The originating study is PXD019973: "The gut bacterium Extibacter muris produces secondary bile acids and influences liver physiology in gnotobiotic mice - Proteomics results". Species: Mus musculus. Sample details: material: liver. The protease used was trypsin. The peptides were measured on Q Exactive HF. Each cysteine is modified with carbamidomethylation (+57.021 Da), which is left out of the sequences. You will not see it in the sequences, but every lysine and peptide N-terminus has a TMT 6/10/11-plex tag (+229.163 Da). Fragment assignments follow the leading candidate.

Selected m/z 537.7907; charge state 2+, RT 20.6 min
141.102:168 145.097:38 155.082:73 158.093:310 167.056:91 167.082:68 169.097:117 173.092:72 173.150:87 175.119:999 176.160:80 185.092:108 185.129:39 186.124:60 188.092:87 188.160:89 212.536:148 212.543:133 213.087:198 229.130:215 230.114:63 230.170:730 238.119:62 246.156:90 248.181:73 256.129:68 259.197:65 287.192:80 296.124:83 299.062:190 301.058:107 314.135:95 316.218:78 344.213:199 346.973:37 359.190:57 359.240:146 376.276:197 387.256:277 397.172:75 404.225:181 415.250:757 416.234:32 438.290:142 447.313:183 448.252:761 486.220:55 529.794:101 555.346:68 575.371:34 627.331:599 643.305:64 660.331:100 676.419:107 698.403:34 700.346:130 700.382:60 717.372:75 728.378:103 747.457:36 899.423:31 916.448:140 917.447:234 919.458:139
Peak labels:
141.102 → int AP-CO
145.097 → int TA-CO
155.082 → int TA-H2O
158.093 → y1-NH3
169.097 → int AP
173.092 → int TA
175.119 → y1
185.092 → int PD-CO
213.087 → int PD
229.130 → y2-NH3
230.170 → tag ion
246.156 → y2
259.197 → a1
287.192 → b1
296.124 → int PDT-H2O
314.135 → int PDT
316.218 → a2
344.213 → b2
387.256 → a3
415.250 → b3
448.252 → y4
486.220 → int PDTTA
627.331 → b5
643.305 → y6-NH3
660.331 → y6
700.382 → a6
728.378 → b6
Match: GGAPDTTAR (prob. 0.99)
Mods: only the fixed ones
Theoretical neutral mass: 1073.5668 Da
Precursor mass error: +0.0 ppm
Backbone bonds with an ion: 7 of 8
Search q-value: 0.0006
From protein: Carbamoyl-phosphate synthase [ammonia], mitochondrial (Cps1, Q8C196)
Position in protein: 104-112
Species: Mus musculus
Precursor neutral mass: 1073.567 Da
Cleavage: one end was not made by the enzyme
Residues the ladder does not order: P4-D5